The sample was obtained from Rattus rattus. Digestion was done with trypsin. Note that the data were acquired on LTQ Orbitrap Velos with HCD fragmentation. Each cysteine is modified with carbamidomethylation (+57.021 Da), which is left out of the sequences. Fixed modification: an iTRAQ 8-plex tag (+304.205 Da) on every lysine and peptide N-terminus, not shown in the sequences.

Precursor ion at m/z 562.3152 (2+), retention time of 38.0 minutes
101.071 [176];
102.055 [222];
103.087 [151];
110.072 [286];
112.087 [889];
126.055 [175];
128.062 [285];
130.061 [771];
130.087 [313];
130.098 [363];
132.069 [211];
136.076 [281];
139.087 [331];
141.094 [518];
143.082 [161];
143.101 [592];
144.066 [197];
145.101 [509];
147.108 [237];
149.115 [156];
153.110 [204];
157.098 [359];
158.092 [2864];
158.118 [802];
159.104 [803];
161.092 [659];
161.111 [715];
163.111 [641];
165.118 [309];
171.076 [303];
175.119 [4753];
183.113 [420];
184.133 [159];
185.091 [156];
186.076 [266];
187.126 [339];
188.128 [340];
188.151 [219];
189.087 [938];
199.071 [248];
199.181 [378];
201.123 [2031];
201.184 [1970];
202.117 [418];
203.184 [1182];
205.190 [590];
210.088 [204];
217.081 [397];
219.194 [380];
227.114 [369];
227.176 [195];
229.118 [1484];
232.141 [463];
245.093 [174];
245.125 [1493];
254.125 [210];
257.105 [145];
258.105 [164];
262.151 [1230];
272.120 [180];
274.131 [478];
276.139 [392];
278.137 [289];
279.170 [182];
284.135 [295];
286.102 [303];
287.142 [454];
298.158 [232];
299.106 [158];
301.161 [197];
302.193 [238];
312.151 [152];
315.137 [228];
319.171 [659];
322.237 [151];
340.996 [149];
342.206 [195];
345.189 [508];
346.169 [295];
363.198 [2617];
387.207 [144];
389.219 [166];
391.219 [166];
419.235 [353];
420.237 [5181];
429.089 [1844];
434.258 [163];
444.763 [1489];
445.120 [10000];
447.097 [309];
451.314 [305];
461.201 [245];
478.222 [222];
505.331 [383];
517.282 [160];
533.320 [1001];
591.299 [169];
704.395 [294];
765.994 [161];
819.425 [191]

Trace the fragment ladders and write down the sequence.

The precursor sits at m/z 562.3152 with charge 2+, so the neutral mass is 1122.616 Da.

y ions read from the C-terminal end; the starting point is water plus a proton (19.018):
y1 175.119: +156.101 = R
y2 262.151: +87.032 = S
y3 363.198: +101.047 = T
y4 478.222: +115.024 = D
y5 591.299: +113.077 = L/I
y6 704.395: +113.096 = L/I
Step from the last y ion to MH+: 419.23 = D with the terminal +304.21

Starting from a proton (1.007), the b series reads from the N-terminus:
b1 420.237: +419.230 = D with the terminal +304.21
b2 533.320: +113.083 = L/I

The matching peptide is DLLDTSR; 1122.619 Da is its calculated mass. The steps do not tell L from I, so the letters chosen there are not shown by the ladders.

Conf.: 99%
Identified fragments: {"immonium R-NH3": 112.087, "y1-NH3": 158.092, "y1": 175.119, "y2-NH3": 245.125, "y2": 262.151, "LLD internal": 342.206, "y3-H2O": 345.189, "y3-NH3": 346.169, "y3": 363.198, "b1": 420.237, "y4-NH3": 461.201, "y4": 478.222, "a2": 505.331, "b2": 533.320, "y5": 591.299, "y6": 704.395}